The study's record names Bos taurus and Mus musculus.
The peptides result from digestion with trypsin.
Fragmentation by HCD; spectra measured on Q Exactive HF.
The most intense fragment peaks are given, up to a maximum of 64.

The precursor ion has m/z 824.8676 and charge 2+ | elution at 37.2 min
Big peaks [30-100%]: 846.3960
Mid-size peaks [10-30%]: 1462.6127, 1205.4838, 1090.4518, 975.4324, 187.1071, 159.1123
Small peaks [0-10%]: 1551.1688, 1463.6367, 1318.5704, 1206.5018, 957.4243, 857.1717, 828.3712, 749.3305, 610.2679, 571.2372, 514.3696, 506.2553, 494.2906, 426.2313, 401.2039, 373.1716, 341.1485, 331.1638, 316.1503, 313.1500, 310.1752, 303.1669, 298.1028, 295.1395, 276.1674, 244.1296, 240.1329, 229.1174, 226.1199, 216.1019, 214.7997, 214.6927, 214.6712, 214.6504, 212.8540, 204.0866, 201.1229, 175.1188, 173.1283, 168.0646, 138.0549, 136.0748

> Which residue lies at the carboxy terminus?
Arginine, symbol R.

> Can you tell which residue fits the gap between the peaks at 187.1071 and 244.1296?
Observed difference: 57.0225. Matching residue: glycine (G). Residue mass: 57.0215.

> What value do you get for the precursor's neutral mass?
That works out to 1647.721 Da: (m/z − 1.00728) × 2.

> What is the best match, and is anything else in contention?
SVGSLDDEPGGETETR
Estimated confidence: 99%

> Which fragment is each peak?
mz,ion
175.1188,y1
276.1674,y2
506.2553,y4
749.3305,y7
846.3960,y8
975.4324,y9
1090.4518,y10
1205.4838,y11
1318.5704,y12
1462.6127,y14
187.1071,b2
244.1296,b3
331.1638,b4
957.4243,b10
828.3712,y8-H2O
226.1199,b3-H2O
313.1500,b4-H2O
426.2313,b5-H2O
159.1123,a2
303.1669,a4
173.1283,internal SL-CO
201.1229,internal SL
229.1174,internal LD
316.1503,internal SLD
373.1716,internal GSLD
571.2372,internal PGGETE

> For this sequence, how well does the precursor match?
A theoretical m/z of 824.8685 puts the error at -1.1 ppm.

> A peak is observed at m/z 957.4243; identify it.
You are looking at b10 at m/z 957.4243, which corresponds to the first 10 residues (SVGSLDDEPG), charge 1+.

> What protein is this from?
Elongation factor Ts, mitochondrial (Tsfm, Q9CZR8, Mus musculus), residues 266 to 281.

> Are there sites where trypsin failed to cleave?
Zero.